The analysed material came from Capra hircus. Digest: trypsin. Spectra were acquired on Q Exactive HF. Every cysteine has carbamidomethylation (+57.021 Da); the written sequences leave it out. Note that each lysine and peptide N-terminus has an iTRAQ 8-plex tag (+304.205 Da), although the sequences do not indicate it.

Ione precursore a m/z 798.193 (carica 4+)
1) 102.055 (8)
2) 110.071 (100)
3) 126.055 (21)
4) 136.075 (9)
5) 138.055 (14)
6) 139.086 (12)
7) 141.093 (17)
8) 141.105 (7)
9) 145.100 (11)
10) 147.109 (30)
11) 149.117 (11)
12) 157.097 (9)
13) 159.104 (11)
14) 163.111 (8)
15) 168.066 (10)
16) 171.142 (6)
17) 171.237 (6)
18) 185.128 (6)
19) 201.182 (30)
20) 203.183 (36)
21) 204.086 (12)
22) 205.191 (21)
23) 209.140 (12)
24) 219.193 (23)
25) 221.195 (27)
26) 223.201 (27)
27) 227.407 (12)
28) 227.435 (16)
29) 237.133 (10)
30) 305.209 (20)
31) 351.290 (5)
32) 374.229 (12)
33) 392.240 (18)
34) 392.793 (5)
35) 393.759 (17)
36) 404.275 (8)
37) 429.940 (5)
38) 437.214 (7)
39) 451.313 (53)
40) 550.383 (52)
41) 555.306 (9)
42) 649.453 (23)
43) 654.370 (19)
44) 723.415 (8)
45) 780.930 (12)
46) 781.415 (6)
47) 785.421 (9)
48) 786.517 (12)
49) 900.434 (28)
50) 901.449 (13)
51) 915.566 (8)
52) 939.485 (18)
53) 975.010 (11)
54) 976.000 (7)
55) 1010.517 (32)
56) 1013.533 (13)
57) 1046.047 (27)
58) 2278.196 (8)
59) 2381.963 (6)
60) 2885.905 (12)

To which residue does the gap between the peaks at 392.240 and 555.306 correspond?
The gap comes to 163.066. The residue that fits is tyrosine (Y), residue mass 163.063.

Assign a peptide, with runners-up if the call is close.
SYVMDIKDSTEAAAIAEHVVK (0.99)

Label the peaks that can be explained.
{"Imm-E": 102.055, "Imm-H": 110.071, "Imm-Y": 136.075, "internal-AI": 185.128, "internal-HV-CO": 209.140, "internal-HV": 237.133, "whole tag": 305.209, "b1": 392.240, "y4++": 393.759, "internal-AEHV": 437.214, "y1": 451.313, "y2": 550.383, "b2": 555.306, "y3": 649.453, "b3": 654.370, "b7++": 723.415, "b8++": 780.930, "b4": 785.421, "y4": 786.517, "b5": 900.434, "y5": 915.566, "b11++": 939.485, "b12++": 975.010, "b13++": 1010.517, "b6": 1013.533, "b14++": 1046.047}

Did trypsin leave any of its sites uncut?
Yes, 1: after K7.

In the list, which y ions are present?
y1, y2, y3, y4 and y5.

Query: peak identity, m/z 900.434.
For m/z 900.434, the assignment is b5: the first 5 residues (SYVMD), charge 1+.

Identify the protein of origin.
Protein disulfide-isomerase (A0A8C2N8U2), residues 491 to 511 (shared; other genes: 1).